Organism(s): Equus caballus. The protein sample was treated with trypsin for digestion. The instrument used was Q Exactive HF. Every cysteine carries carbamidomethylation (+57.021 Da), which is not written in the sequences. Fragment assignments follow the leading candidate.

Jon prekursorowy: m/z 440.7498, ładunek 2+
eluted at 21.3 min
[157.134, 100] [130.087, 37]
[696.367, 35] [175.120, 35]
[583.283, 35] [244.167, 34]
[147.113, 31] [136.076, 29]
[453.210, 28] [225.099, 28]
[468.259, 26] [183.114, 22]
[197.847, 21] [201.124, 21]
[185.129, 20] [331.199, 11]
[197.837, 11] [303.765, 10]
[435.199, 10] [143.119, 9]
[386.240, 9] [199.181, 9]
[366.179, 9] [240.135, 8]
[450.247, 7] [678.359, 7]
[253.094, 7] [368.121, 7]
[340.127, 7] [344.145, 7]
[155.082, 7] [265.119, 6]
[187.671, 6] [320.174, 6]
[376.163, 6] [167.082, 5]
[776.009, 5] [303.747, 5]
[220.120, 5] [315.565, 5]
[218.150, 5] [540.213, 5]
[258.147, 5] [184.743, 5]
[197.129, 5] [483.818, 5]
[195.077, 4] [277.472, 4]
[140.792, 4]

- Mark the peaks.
  y1 = 147.113, y2 = 244.167, y3 = 331.199, y4 = 468.259, y5 = 583.283, y6 = 696.367, b2 = 185.129, y1-NH3 = 130.087, y4-H2O = 450.247, y6-H2O = 678.359, a2 = 157.134, internal HS = 225.099, internal DH = 253.094, internal DHS = 340.127, internal IDH = 366.179, internal IDHS = 453.210

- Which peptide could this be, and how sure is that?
    ALIDHSPK (prob. 99%)